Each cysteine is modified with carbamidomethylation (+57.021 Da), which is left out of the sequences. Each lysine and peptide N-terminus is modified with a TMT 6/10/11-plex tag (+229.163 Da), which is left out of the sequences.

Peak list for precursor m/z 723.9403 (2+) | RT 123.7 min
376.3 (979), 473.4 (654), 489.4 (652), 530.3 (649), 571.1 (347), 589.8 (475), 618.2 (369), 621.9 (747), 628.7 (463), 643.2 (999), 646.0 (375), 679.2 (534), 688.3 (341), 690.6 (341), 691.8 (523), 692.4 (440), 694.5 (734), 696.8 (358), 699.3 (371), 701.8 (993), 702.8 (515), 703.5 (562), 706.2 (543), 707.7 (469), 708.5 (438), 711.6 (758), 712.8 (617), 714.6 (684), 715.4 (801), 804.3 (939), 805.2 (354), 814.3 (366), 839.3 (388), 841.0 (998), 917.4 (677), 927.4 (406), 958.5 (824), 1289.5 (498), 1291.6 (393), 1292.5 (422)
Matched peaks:
376.3 y1
804.3 y4
958.5 b6
917.4 y5
489.4 y2
530.3 b3
618.2 y3
805.2 y4 isotope
Assignment: SNVIWEIK - confident
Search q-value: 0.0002
Protein: Leukemia inhibitory factor receptor (LIFR, P42702)
Location: 168-175
Species: Homo sapiens
Order not fixed by the main ion series: S1-V3

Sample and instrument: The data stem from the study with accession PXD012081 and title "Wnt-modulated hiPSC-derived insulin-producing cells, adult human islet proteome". The sample is from Homo sapiens. Sample details: run type: fraction series; material: hiPSC-derived pancreatic endocrine cells and adult pancreatic islets (mixed in TMT pool); extract: basic pH reversed-phase peptide fraction. The proteins had been digested by trypsin. Tandem mass spectra were obtained on Orbitrap Fusion by means of CID fragmentation. Expect fragment mass errors of up to 0.5 m/z.